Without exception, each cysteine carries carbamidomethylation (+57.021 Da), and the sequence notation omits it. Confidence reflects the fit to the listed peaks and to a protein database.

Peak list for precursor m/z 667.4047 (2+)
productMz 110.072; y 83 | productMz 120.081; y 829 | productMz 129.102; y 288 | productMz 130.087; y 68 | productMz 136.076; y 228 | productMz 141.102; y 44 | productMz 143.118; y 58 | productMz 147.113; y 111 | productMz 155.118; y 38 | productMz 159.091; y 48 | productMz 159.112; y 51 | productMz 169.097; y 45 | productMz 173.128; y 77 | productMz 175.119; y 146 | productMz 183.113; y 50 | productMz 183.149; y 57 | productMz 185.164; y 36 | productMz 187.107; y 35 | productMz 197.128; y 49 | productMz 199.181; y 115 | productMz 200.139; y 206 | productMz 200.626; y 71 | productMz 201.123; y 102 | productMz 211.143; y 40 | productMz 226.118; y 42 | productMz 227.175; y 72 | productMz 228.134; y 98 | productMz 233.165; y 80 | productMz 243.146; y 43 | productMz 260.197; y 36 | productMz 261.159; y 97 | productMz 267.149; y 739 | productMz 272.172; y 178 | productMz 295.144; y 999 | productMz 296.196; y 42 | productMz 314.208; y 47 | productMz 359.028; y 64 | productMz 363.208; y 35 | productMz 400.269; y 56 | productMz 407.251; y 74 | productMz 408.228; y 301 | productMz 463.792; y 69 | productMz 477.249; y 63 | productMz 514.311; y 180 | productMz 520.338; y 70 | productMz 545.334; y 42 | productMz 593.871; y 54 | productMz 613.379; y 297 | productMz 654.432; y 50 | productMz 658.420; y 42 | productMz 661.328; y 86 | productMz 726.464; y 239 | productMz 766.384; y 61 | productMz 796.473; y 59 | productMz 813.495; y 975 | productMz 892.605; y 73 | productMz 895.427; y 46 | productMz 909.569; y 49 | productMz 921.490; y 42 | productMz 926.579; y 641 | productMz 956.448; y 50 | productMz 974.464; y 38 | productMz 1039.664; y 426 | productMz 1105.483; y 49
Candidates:
  FFLLSLVNKPR | high, 99%
Theoretical neutral mass: 1332.7918 Da
Error: +2.3 ppm
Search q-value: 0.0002
Source protein: Apolipophorin (GEV33_014302, A0A8J6LD42)
Location: 2773-2783
Neutral mass: 1332.795 Da
Order not fixed by the main ion series: none
Assignments: 175.119 [y1]; 272.172 [y2]; 400.269 [y3]; 514.311 [y4]; 613.379 [y5]; 726.464 [y6]; 813.495 [y7]; 407.251 [y7^2]; 926.579 [y8]; 463.792 [y8^2]; 1039.664 [y9]; 520.338 [y9^2]; 593.871 [y10^2]; 295.144 [b2]; 408.228 [b3]; 796.473 [y7-NH3]; 267.149 [a2]; 173.128 [int. LS-CO]; 183.113 [int. LS-H2O]; 199.181 [int. LL-CO]; 201.123 [int. LS]; 227.175 [int. LL]; 233.165 [int. FL-CO]; 243.146 [int. NK]; 261.159 [int. FL]; 296.196 [int. LLS-H2O]; 314.208 [int. LLS]; 120.081 [imm(F)]

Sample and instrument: The sample was prepared from Tenebrio molitor. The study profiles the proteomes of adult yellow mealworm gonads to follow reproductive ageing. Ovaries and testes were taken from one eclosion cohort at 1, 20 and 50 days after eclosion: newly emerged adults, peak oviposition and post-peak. Experimental condition: material: ovary; time: 1 days post-eclosion. Digestion: trypsin. The instrument in this experiment was Q Exactive HF; ions were fragmented by HCD.